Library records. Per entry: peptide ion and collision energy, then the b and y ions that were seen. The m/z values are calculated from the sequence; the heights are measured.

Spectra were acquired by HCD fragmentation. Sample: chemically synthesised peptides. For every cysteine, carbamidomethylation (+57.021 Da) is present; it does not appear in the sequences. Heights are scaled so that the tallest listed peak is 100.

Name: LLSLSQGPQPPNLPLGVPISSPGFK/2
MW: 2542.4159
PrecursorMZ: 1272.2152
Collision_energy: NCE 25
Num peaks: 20
448.255 27 y4
535.287 9 y5
622.320 16 y6
699.404 11 b7
810.461 11 y16(2+)
832.456 100 y8
923.017 14 y18(2+)
924.515 34 b9
931.525 5 y9
951.528 11 y19(2+)
988.546 9 y10
1015.557 4 y20(2+)
1059.073 9 y21(2+)
1198.683 40 y12
1232.663 8 b12
1345.747 21 b13
1522.863 5 y15
1619.916 46 y16
1711.974 12 b17
1845.027 6 y18

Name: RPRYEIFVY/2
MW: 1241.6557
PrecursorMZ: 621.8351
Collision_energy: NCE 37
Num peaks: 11
182.081 100 y1
254.161 4 b2
281.150 28 y2
351.688 96 b5(2+)
408.230 39 b6(2+)
481.764 86 b7(2+)
531.298 22 b8(2+)
702.368 8 b5
815.452 14 b6
962.521 23 b7
1086.562 17 y8

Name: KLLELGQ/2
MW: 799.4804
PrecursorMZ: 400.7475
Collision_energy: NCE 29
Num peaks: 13
147.076 100 y1
204.098 95 y2
242.186 11 b2
242.660 2 b4(2+)
299.202 4 b5(2+)
317.182 20 y3
327.713 2 b6(2+)
355.270 30 b3
446.225 5 y4
484.313 47 b4
559.309 3 y5
597.397 38 b5
654.419 40 b6

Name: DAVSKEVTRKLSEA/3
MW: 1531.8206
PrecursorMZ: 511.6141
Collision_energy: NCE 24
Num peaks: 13
187.071 29 b2
286.140 11 b3
306.130 2 y3
373.172 3 b4
452.267 9 y8(2+)
516.788 6 y9(2+)
580.835 14 y10(2+)
614.356 6 b11(2+)
624.351 100 y11(2+)
630.309 4 b6
657.872 6 b12(2+)
673.886 57 y12(2+)
722.394 7 b13(2+)

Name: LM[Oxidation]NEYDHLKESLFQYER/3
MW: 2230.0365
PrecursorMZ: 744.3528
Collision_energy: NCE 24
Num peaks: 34
175.119 5 y1
261.127 24 b2
298.145 1 y4(2+)
304.162 2 y2
371.680 2 y5(2+)
375.170 3 b3
428.222 1 y6(2+)
460.184 2 b7(2+)
467.225 6 y3
504.212 6 b4
516.726 2 b8(2+)
580.774 7 b9(2+)
595.283 10 y4
600.306 9 y9(2+)
645.295 10 b10(2+)
656.848 5 y10(2+)
688.811 8 b11(2+)
725.378 19 y11(2+)
742.352 29 y5
782.303 3 b6
782.891 9 y12(2+)
818.887 5 b13(2+)
855.436 8 y6
864.423 22 y13(2+)
919.361 3 b7
928.944 10 y14(2+)
942.468 12 y7
985.966 100 y15(2+)
1028.970 2 b16(2+)
1032.446 4 b8
1059.484 13 y16(2+)
1071.510 13 y8
1199.605 5 y9
1312.690 2 y10

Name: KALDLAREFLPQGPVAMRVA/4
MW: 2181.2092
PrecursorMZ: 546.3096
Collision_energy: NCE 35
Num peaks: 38
189.123 2 y2
200.139 2 b2
238.636 1 y4(2+)
274.155 1 y5(2+)
313.223 2 b3
323.689 1 y6(2+)
345.224 4 y3
372.215 31 y7(2+)
384.740 1 b7(2+)
386.561 1 b10(3+)
400.726 3 y8(2+)
418.912 1 b11(3+)
428.250 3 b4
449.261 4 b8(2+)
461.598 1 b12(3+)
476.265 22 y4
480.605 5 b13(3+)
513.282 3 y10(2+)
522.795 35 b9(2+)
541.334 1 b5
547.302 83 y5
579.338 100 b10(2+)
627.864 11 b11(2+)
646.370 29 y6
665.372 1 b18(3+)
691.893 7 b12(2+)
698.394 1 b19(3+)
720.404 19 b13(2+)
743.423 20 y7
768.930 1 b14(2+)
800.445 28 y8
818.464 1 b15(2+)
897.515 1 b8
928.503 2 y9
1025.556 1 y10
1027.564 1 y19(2+)
1044.584 3 b9
1157.668 8 b10

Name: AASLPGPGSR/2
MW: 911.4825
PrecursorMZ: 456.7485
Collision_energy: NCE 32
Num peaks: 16
143.081 10 b2
175.119 2 y1
230.114 20 b3
237.127 1 y5(2+)
262.151 1 y2
285.653 21 y6(2+)
319.172 1 y3
342.195 1 y7(2+)
343.198 1 b4
416.225 5 y4
440.250 1 b5
473.247 8 y5
570.299 100 y6
683.383 2 y7
770.416 8 y8
841.453 1 y9

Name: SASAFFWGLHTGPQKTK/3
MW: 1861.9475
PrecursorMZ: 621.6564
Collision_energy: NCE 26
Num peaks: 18
147.113 7 y1
159.076 30 b2
246.108 9 b3
248.160 3 y2
317.146 3 b4
464.214 2 b5
533.804 9 y10(2+)
603.291 8 b11(2+)
611.282 2 b6
626.844 22 y11(2+)
658.388 2 y6
700.378 39 y12(2+)
773.912 63 y13(2+)
809.430 32 y14(2+)
852.946 100 y15(2+)
888.465 3 y16(2+)
896.495 2 y8
1066.600 2 y10